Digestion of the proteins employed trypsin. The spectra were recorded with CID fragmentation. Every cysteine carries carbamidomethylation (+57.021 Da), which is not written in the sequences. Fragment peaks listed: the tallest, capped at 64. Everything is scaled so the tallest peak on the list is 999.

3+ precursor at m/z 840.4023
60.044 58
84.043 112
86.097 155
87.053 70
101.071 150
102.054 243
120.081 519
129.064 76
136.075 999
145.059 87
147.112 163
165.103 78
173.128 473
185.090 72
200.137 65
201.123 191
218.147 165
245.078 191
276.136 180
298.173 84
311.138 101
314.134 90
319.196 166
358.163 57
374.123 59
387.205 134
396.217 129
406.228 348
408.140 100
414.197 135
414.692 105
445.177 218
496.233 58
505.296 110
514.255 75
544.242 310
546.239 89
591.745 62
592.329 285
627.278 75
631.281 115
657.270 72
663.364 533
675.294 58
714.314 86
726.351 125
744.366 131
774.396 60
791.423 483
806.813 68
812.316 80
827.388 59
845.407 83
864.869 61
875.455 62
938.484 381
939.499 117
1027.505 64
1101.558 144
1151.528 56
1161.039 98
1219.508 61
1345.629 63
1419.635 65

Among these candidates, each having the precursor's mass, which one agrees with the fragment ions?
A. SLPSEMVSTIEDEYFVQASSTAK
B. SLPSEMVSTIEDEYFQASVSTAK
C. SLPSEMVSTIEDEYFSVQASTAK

Which one? B, SLPSEMVSTIEDEYFQASVSTAK. The b and y ion matches total 13 for A, 16 for B and 13 for C.

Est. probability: 98%
Assignments:
ion	m/z
y1+	147.112
y2+	218.147
y3+	319.196
y4+	406.228
y5+	505.296
y6+	592.329
y7+	663.364
y8+	791.423
y8++	396.217
y9+	938.484
y10+	1101.558
y12+	1345.629
b2+	201.123
b3+	298.173
b5+	514.255
b7+	744.366
y8-NH3+	774.396
y8-H2O++	387.205
y21-NH3++	1151.528
b5-H2O+	496.233
b6-H2O+	627.278
b7-H2O+	726.351
b10-H2O+	1027.505
a1+	60.044
a2+	173.128
PS internal	185.090
ED internal	245.078
FQ internal	276.136
YF internal	311.138
PSE internal	314.134
IED internal	358.163
DEY internal	408.140
PSEM internal	445.177
PSEMV internal	544.242
imm. E-H2O	84.043
imm. L/I	86.097
imm. Q	101.071
imm. E	102.054
imm. F	120.081
imm. Y	136.075